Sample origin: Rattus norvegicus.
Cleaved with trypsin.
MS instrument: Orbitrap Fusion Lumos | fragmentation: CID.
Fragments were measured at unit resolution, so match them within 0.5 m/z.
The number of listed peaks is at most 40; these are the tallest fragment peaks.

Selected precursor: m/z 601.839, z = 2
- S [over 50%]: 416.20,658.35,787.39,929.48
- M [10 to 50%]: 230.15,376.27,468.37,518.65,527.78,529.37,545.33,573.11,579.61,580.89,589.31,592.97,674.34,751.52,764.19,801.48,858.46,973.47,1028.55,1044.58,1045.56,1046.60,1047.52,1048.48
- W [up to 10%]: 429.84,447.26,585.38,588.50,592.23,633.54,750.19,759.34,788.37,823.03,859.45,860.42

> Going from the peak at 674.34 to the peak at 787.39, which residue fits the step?
Measured gap 113.05 versus residue mass 113.08: a match to leucine or isoleucine (L/I).

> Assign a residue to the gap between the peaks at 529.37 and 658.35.
That is a gap of 128.98, so it matches glutamate (E) (residue mass 129.04).

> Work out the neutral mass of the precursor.
Computed: 1201.663 Da. Method: (m/z − 1.00728) × 2.

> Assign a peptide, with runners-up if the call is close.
{"[TMT6plex]-WIEEAAVR": "99%"}

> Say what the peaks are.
[(416.20, "b1 or y4"), (529.37, "b2"), (545.33, "y5"), (592.97, "precursor-H2O++"), (658.35, "b3"), (674.34, "y6"), (759.34, "a4"), (787.39, "y7"), (788.37, "y7 iso1"), (858.46, "b5"), (859.45, "b5 iso1"), (929.48, "b6"), (1028.55, "b7")]

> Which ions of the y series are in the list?
y5, y6 and y7.

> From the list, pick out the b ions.
b2, b3, b5, b6 and b7.